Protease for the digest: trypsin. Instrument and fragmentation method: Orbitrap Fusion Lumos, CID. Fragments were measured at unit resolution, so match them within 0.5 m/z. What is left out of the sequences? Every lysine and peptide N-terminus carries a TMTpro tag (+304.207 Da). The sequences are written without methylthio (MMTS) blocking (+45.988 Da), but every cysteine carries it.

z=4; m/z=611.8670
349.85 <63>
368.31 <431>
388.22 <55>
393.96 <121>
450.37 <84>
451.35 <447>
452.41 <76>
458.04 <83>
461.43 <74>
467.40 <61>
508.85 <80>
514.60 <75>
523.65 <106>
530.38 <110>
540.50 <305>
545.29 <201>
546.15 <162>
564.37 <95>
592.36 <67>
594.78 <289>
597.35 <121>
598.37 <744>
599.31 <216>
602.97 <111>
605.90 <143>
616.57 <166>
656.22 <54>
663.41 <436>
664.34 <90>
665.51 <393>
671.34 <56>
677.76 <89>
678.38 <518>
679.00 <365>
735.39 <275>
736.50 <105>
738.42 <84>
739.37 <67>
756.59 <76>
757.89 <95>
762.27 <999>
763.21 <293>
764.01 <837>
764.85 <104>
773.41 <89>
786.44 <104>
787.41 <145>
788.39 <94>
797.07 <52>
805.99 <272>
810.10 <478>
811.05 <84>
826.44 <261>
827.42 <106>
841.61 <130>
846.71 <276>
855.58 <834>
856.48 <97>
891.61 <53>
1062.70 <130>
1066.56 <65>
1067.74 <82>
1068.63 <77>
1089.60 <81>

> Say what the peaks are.
mz,ion
451.35,y1 +K
598.37,y2 +F
735.39,y3 +H
368.31,y3^2+
461.43,y5^2+ +SV
1089.60,y7 +PA
545.29,y7^2+
810.10,y9^2+ +PK
540.50,y9^3+
891.61,y10^2+ +Y
564.37,b3 +SAT
663.41,b4 +V
826.44,b5 +Y
678.38,b7^2+ +PK
762.27,b9^2+ +PA
805.99,b10^2+ +S
855.58,b11^2+ +V
665.51,b13^3+ +HF
797.07,b10-H2O^2+
846.71,b11-H2O^2+
452.41,y1 13C
599.31,y2 13C
664.34,b4 13C
736.50,y3 13C
827.42,b5 13C

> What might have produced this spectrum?
SATVYPKPASVHFK (very strong)

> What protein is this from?
Melatonin-related receptor (GPR50, Q13585), residues 434 to 447.

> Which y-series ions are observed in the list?
y1, y2, y3, y5, y7, y9 and y10.

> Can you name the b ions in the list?
b3, b4, b5, b7, b9, b10, b11 and b13.